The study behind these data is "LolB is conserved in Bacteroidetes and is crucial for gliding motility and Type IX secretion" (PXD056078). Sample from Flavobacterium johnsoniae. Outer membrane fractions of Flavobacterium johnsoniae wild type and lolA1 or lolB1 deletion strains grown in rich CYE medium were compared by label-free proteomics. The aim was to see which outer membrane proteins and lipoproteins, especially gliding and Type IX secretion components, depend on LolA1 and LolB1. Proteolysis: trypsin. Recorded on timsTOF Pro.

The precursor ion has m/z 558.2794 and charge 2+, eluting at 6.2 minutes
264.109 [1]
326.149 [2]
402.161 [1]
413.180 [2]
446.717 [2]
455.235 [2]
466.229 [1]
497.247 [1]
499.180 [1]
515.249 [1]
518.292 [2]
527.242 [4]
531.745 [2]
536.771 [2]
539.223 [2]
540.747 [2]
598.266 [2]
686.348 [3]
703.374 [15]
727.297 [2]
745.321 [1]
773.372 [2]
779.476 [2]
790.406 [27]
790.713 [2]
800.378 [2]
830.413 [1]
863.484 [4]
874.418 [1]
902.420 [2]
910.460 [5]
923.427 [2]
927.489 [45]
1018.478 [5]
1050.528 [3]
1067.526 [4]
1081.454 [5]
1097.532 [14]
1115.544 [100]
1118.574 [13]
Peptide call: STHSNAELTR 99%
Mods: none; Chemical formula: C44H74N16O18; Calculated monoisotopic mass: 1114.5367 Da; Mass error: +6.8 ppm; Stretches of unproven order: S1-H3, L8-R10
Labelled peaks:
mz,ion
264.109,b5²⁺
326.149,b3
402.161,int. SNAE
413.180,b4
455.235,y8-H2O²⁺
518.292,y4
598.266,b6
686.348,y6-NH3
703.374,y6
727.297,b7
773.372,y7-NH3
790.406,y7
923.427,b9-H2O
1115.544,precursor